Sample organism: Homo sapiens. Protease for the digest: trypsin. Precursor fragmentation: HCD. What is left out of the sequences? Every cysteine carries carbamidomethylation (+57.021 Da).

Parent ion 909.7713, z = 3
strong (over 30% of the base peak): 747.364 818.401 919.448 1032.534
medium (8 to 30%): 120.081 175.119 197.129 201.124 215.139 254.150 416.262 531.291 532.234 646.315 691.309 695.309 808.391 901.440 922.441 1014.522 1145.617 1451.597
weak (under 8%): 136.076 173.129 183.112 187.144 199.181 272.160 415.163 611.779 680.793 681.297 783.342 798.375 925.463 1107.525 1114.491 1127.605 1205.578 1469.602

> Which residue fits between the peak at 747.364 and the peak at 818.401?
A difference of 71.037 is observed; it matches alanine (A), residue mass 71.037.

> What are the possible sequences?
VTAMEYLNGQDCSLLLTATDDGAIR - very strong

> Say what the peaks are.
175.119 → y1
416.262 → y4
531.291 → y5
646.315 → y6
747.364 → y7
818.401 → y8
919.448 → y9
1032.534 → y10
1145.617 → y11
201.124 → b2
272.160 → b3
695.309 → b6
808.391 → b7
922.441 → b8
1107.525 → b10
1469.602 → b13
901.440 → y9-H2O
1014.522 → y10-H2O
1127.605 → y11-H2O
183.112 → b2-H2O
254.150 → b3-H2O
1451.597 → b13-H2O
173.129 → a2
187.144 → int(LT-CO)
197.129 → int(LT-H2O)
215.139 → int(LT)
136.076 → imm(Y)

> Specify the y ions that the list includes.
y1, y4, y5, y6, y7, y8, y9, y10 and y11.

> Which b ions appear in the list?
b2, b3, b6, b7, b8, b10 and b13.